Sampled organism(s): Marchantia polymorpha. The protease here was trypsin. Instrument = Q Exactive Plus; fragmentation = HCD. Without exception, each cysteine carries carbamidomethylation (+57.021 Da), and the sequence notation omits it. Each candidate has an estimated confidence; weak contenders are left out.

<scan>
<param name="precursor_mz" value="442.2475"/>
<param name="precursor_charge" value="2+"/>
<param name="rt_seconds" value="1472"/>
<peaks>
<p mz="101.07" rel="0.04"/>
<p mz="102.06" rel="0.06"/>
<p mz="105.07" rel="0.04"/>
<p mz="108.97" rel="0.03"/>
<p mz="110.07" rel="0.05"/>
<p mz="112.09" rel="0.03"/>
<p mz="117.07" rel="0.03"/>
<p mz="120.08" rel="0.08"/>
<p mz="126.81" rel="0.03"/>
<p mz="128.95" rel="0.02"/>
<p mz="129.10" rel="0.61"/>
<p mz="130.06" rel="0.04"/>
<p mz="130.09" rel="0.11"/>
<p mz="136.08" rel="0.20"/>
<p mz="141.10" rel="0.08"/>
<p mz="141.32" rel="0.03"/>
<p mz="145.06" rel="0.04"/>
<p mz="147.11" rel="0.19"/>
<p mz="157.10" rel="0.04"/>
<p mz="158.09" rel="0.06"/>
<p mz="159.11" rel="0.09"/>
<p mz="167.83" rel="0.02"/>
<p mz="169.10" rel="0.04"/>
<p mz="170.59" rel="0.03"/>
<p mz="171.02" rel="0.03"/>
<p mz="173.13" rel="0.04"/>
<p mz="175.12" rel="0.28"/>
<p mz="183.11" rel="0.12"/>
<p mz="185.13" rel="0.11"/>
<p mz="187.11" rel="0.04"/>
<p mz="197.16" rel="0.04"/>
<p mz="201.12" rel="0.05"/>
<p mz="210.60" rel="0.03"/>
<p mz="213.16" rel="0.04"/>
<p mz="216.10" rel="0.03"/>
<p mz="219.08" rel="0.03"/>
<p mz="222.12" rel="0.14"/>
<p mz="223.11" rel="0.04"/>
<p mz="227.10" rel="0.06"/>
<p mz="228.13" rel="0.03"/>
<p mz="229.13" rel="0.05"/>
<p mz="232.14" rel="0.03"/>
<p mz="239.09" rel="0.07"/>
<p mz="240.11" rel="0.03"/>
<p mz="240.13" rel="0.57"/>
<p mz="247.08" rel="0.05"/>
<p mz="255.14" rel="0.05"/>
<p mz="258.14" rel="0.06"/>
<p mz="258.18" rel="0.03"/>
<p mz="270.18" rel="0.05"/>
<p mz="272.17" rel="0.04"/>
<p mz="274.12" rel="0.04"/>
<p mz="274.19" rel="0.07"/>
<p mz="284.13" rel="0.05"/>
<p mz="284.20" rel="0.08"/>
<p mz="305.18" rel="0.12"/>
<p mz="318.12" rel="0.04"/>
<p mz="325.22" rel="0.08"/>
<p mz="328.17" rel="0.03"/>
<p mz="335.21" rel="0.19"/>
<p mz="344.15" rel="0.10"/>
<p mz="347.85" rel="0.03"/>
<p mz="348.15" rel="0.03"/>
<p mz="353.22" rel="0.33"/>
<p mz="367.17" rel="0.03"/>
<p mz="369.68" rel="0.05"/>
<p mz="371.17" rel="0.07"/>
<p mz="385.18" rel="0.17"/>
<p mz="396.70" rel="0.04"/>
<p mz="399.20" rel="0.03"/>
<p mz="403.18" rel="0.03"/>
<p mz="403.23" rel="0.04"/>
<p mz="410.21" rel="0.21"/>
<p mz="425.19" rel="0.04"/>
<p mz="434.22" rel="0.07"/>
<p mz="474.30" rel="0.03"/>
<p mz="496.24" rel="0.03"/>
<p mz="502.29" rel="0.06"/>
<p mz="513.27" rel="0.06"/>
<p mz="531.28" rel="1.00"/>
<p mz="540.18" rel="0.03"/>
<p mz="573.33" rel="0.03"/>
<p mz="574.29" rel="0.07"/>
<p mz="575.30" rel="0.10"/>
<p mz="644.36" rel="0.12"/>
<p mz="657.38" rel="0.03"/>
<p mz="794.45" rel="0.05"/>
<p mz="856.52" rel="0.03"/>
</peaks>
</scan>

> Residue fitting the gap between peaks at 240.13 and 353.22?
Observed difference: 113.09. Matching residue: leucine or isoleucine (L/I). Residue mass: 113.08.

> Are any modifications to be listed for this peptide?
Yes. The peptide carries the following: cyclisation to pyroglutamate on the N-terminus.

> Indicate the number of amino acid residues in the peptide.
Peptide length = 8 residues.

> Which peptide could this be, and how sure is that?
[-17.0265]-QKIPEGTK (0.99)

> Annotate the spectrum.
  101.07 immonium Q
  102.06 immonium E
  129.10 y(1)-H2O
  130.09 y(1)-NH3
  147.11 y(1)
  222.12 b(2)-H2O
  223.11 b(2)-NH3
  240.13 b(2)
  284.13 int. PEG
  305.18 y(3)
  325.22 a(3)
  335.21 b(3)-H2O
  353.22 b(3)
  434.22 y(4)
  513.27 y(5)-H2O
  531.28 y(5)
  644.36 y(6)

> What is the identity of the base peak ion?
At m/z 531.28 the ion is y(5), which denotes the last 5 residues (PEGTK), charge 1+.